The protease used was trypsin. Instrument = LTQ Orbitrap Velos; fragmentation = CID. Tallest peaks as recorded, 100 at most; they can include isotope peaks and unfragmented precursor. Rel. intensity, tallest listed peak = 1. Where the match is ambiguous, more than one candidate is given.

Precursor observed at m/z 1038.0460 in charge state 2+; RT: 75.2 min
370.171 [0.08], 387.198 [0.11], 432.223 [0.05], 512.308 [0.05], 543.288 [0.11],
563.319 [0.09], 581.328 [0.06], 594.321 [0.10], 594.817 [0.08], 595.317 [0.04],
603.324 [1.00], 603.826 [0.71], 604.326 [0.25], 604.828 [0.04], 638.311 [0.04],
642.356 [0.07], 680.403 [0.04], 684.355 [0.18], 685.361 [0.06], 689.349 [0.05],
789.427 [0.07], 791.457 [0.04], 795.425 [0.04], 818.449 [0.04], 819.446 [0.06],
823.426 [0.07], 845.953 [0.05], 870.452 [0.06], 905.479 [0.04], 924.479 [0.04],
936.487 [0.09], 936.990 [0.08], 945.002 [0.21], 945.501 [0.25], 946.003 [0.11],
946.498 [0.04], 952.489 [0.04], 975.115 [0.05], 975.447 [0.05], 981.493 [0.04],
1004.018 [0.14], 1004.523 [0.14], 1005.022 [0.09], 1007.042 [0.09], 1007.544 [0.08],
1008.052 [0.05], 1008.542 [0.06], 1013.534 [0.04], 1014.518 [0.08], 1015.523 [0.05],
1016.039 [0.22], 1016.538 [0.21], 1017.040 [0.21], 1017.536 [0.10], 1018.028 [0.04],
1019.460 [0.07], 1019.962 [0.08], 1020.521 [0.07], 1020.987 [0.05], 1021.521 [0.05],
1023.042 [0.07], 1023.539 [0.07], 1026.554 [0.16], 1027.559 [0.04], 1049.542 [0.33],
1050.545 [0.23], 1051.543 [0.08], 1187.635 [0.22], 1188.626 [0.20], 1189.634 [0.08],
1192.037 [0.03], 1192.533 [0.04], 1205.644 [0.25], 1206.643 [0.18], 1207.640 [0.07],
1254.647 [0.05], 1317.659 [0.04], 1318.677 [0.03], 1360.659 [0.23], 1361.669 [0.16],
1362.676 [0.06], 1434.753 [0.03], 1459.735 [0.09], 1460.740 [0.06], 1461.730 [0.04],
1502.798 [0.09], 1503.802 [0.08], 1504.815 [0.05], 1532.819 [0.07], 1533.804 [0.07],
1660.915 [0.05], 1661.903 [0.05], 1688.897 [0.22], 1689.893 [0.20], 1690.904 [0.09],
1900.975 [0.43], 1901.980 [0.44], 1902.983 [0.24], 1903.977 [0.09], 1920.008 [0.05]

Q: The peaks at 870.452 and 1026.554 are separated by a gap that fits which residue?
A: Delta = 156.102; match: arginine (R) (residue mass 156.101).

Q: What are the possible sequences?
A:
1. SVPTTLVGDRPYFVGVPDR (confidence 0.99)

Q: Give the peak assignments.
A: 387.198 = y3, 543.288 = y5, 642.356 = y6, 789.427 = y7, 952.489 = y8, 1049.542 = y9, 1205.644 = y10, 603.324 = y10 2+, 689.349 = y12 2+, 845.953 = y15 2+, 945.002 = y17 2+, 870.452 = b9, 1026.554 = b10, 1532.819 = b14, 795.425 = b15 2+, 1688.897 = b16, 1900.975 = b18, 370.171 = y3-NH3, 1187.635 = y10-H2O, 594.321 = y10-H2O 2+, 1360.659 = y12-NH3, 1459.735 = y13-NH3, 936.487 = y17-NH3 2+, 581.328 = b6-H2O, 680.403 = b7-H2O, 1504.815 = a14, 1660.915 = a16, 512.308 = internal PTTLV, 594.817 = y10-H2O 2+ 13C, 595.317 = y10-H2O 2+ 13C2, 603.826 = y10 2+ 13C, 604.326 = y10 2+ 13C2, 604.828 = y10 2+ 13C3, 936.990 = y17-NH3 2+ 13C, 945.501 = y17 2+ 13C, 946.003 = y17 2+ 13C2, 946.498 = y17 2+ 13C3, 1027.559 = b10 13C, 1050.545 = y9 13C, 1051.543 = y9 13C2, 1206.643 = y10 13C, 1207.640 = y10 13C2, 1361.669 = y12-NH3 13C, 1362.676 = y12-NH3 13C2, 1460.740 = y13-NH3 13C, 1689.893 = b16 13C, 1690.904 = b16 13C2, 1901.980 = b18 13C, 1902.983 = b18 13C2, 1903.977 = b18 13C3

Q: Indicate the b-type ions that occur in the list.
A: b9, b10, b14, b15, b16 and b18.

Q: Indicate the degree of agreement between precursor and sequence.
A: m/z calculated: 1038.0496. Resulting error: -3.5 ppm.

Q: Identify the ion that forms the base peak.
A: m/z 603.324 corresponds to y10 2+, i.e. the last 10 residues (RPYFVGVPDR), charge 2+.